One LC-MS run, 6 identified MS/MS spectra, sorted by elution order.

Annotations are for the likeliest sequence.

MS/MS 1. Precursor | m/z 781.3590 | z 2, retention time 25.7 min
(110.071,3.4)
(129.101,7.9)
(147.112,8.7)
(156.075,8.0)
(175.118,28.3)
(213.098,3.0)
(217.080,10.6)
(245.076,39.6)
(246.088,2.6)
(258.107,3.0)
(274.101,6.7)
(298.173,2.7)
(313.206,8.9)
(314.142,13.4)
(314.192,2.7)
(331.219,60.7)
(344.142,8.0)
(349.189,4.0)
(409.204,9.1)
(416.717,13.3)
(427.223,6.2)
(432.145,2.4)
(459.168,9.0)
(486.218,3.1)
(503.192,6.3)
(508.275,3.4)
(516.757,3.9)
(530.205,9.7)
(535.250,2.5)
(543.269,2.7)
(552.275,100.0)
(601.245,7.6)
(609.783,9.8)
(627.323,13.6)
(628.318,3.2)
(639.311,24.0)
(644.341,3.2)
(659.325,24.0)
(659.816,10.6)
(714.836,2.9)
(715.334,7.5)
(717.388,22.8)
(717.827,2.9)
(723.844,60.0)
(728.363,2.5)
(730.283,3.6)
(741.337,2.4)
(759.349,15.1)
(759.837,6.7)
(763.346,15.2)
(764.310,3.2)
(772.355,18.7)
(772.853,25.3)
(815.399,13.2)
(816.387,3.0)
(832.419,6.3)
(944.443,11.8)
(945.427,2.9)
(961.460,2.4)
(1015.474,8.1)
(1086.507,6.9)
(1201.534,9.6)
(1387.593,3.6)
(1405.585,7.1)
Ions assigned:
ion	m/z
y1 +R	175.118
y2 +R	331.219
y5 +PTD	644.341
y7 +ST	832.419
y7++	416.717
y8 +E	961.460
y9++ +A	516.757
y10++ +A	552.275
y11++ +D	609.783
y12++ +V	659.325
y13++ +E	723.844
b2 +DE	245.076
b3 +V	344.142
b4 +D	459.168
b5 +A	530.205
b6 +A	601.245
b7 +E	730.283
b13	1387.593
y2-H2O	313.206
y2-NH3	314.192
y5-NH3	627.323
y6-NH3	728.363
y7-NH3	815.399
y8-NH3	944.443
y9-NH3	1015.474
y10-NH3	1086.507
y10-H2O++	543.269
y11-NH3	1201.534
y13-H2O++	714.836
y13-NH3++	715.334
a2	217.080
p-H2O++	772.355
p-NH3++	772.853
internal DAA	258.107
Proposed peptide: DEVDAAESTPTDRR
Chance of being right: 0.99
PTMs: none; Calculated mass: 1560.7016 Da; Protein match: Band 4.1-like protein 3 (Epb41l3, Q9WV92)

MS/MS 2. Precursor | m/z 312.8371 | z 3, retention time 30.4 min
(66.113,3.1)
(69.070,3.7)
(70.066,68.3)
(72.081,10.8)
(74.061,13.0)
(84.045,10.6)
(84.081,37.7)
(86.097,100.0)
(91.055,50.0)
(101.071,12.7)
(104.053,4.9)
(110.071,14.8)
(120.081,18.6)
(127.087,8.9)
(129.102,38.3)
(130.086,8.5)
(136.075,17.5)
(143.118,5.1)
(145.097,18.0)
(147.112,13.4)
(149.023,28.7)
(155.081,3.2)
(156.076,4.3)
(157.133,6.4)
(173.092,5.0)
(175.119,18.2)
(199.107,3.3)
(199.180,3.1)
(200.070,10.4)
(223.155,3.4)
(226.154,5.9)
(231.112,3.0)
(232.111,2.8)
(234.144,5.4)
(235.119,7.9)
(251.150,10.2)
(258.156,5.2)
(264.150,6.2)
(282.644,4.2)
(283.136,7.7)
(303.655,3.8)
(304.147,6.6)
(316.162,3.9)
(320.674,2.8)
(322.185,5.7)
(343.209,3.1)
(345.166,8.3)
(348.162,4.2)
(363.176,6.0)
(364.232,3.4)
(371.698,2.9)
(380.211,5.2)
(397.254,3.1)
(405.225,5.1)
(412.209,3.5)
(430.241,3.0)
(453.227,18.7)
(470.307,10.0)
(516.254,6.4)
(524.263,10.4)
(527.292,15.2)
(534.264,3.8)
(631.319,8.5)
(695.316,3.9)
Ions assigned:
ion	m/z
y1 +R	175.119
y5	695.316
y5++	348.162
y6++ +K	412.209
y2-CH4SO	258.156
y3-CH4SO	405.225
y4-CH4SO	534.264
y5-CH4SO	631.319
y5-CH4SO++	316.162
y6-CH4SO++	380.211
P immonium	70.066
E-H2O immonium	84.045
K-NH3 immonium	84.081
L/I immonium	86.097
M immonium	104.053
F immonium	120.081
Proposed peptide: LKPEFM(+15.99)R
Chance of being right: 0.95
PTMs: oxidation on M6; Calculated mass: 935.4899 Da

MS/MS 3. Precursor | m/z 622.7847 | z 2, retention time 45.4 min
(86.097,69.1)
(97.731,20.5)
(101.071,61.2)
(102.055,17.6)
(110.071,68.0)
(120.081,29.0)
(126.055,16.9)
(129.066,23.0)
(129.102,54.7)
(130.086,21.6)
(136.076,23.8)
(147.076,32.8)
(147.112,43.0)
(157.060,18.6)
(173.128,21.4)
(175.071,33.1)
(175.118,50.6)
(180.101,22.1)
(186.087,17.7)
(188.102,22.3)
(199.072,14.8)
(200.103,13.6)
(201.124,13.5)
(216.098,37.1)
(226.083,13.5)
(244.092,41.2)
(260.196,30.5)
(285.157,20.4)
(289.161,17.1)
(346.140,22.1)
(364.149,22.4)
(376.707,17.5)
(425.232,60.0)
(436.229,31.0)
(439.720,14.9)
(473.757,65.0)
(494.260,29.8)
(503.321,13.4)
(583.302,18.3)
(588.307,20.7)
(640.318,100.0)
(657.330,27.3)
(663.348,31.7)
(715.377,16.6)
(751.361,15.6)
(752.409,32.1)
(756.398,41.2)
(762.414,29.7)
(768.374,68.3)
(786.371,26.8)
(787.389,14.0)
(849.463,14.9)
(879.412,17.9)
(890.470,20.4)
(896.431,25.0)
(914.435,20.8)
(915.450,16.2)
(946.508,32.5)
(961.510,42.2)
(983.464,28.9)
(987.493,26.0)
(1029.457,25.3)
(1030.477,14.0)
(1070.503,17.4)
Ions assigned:
ion	m/z
y1 +R	175.118
y2 +N	289.161
y3 +F	436.229
y4 +F	583.302
y5 +G	640.318
y6 +Q	768.374
y7 +Q	896.431
y8 +S	983.464
y9 +S	1070.503
b2 +SS	175.071
y6-NH3	751.361
y7-NH3	879.412
b2-H2O	157.060
b3-H2O	244.092
a2	147.076
Q immonium	101.071
F immonium	120.081
Proposed peptide: SSSSQQGFFNR
Chance of being right: 0.99
PTMs: none; Calculated mass: 1243.5582 Da; Protein match: Protein FAM241B (Fam241b, Q9D882)
Probable second peptide in the scan: VGQAQVC(+57.02)GSVLK, charge 2, m/z 623.34; its peaks: y1 147.112, y2 260.196, b3 285.157, y5 503.321, y6 663.348, y7 762.414, y8 890.470, y9 961.510

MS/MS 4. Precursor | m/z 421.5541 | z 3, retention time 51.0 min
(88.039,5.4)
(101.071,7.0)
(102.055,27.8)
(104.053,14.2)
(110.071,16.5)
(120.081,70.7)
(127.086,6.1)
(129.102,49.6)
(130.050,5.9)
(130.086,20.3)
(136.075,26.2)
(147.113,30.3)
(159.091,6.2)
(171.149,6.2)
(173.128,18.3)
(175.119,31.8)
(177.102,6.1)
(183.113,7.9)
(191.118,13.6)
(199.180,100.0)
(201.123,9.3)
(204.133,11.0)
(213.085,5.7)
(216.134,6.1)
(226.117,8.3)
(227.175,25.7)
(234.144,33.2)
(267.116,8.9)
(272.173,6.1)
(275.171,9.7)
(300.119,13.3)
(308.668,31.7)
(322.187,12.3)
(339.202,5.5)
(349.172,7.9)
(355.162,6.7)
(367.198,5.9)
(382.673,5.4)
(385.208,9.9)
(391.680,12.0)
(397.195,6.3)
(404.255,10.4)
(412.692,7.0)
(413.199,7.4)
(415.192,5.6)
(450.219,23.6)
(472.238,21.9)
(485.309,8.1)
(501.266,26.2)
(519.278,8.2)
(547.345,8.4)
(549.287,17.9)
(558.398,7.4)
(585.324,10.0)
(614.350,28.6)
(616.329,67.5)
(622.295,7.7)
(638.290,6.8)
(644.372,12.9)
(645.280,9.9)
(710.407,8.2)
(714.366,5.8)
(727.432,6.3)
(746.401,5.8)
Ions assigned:
ion	m/z
y1 +K	147.113
y2 +S	234.144
y3 +D	349.172
y4 +T	450.219
y5 +V	549.287
b4	472.238
b5 +L	585.324
b6 +E	714.366
y1-H2O	129.102
y1-NH3	130.086
y9-H2O++	501.266
b2-H2O	226.117
b3-H2O	339.202
a1	88.039
a2	216.134
E immonium	102.055
Proposed peptide: DKLDLEVTDSK
Chance of being right: 0.99
PTMs: none; Calculated mass: 1261.6402 Da; Protein match: General vesicular transport factor p115 (Uso1, Q9Z1Z0)

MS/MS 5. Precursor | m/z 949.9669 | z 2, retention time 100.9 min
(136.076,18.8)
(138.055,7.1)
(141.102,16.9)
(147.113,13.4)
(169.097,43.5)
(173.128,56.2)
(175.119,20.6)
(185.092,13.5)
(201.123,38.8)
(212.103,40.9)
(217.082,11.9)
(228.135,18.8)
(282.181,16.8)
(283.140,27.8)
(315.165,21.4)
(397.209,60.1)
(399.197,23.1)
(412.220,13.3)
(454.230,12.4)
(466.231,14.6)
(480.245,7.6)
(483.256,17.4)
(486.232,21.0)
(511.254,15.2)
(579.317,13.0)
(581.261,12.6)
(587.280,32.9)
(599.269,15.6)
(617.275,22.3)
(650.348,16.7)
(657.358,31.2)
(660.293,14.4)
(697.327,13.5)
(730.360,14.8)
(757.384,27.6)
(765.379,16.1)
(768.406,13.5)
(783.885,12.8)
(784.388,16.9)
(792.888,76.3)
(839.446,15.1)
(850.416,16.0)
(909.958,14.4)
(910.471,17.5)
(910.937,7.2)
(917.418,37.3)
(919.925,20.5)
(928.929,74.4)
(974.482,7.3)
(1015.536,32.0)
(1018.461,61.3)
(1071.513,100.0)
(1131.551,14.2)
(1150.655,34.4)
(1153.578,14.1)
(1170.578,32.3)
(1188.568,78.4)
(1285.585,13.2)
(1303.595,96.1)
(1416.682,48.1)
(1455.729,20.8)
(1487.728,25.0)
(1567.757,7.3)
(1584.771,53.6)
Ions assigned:
ion	m/z
y1 +K	147.113
y3 +HD	399.197
y4 +S	486.232
y5 +T	587.280
y7 +GL	757.384
y8 +C(+57.02)	917.418
y9 +T	1018.461
y10 +L	1131.551
y11 +G	1188.568
y12 +D	1303.595
y13 +L	1416.682
y14 +A	1487.728
y15 +P	1584.771
y15++	792.888
b2 +SL	201.123
b3 +N	315.165
b4 +P	412.220
b5 +A	483.256
y12-H2O	1285.585
y15-NH3	1567.757
y15-H2O++	783.885
b5-NH3	466.231
b6-NH3	579.317
a2	173.128
internal PA-CO	141.102
internal PA	169.097
internal NP	212.103
internal LN	228.135
internal PAL	282.181
internal NPA	283.140
internal PALD	397.209
internal PALDG	454.230
y15-H2O++ isotope	784.388
Proposed peptide: SLNPALDGLTC(+57.02)GLTSHDK
Chance of being right: 0.99
PTMs: carbamidomethylation on C11; Calculated mass: 1897.9204 Da; Protein match: WD repeat-containing protein 47 (Wdr47, Q8CGF6)

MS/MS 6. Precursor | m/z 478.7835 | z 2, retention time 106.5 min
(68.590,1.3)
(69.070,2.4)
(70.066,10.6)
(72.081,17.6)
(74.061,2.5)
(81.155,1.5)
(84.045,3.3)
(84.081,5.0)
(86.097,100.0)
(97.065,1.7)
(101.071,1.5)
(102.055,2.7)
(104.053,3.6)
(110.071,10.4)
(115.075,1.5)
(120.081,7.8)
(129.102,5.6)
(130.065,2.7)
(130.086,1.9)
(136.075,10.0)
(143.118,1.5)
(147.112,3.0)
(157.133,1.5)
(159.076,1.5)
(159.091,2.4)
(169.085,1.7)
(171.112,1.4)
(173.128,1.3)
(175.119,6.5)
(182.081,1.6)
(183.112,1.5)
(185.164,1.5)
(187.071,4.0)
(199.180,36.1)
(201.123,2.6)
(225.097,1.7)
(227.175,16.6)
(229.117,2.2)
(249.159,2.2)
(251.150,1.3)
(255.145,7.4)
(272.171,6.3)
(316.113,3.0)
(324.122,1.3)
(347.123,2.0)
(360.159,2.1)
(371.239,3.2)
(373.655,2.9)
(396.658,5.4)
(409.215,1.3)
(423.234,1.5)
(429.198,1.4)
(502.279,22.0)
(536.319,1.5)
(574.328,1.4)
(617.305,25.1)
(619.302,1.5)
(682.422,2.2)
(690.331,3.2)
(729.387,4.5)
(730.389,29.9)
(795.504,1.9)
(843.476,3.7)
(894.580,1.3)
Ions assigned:
ion	m/z
y1 +R	175.119
y2 +P	272.171
y3 +V	371.239
y4 +M	502.279
y5 +D	617.305
y6 +I	730.389
y7 +L	843.476
b2 +LL	227.175
y2-NH3	255.145
a2	199.180
internal ID-CO	201.123
internal ID	229.117
internal IDM	360.159
P immonium	70.066
V immonium	72.081
L/I immonium	86.097
M immonium	104.053
Proposed peptide: LLIDMVPR
Chance of being right: 0.99
PTMs: none; Calculated mass: 955.5525 Da; Protein match: Transmembrane protein 163 (Tmem163, Q8C996)

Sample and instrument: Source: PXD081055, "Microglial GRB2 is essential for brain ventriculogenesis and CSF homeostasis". The sample derives from Mus musculus. Sample conditions: material: whole brain; genotype: microglia-specific Grb2 knockout (Cx3cr1-Cre Grb2 fl/fl); health: hydrocephalus. The digestion used trypsin. Spectra were recorded on Q Exactive Plus using HCD fragmentation.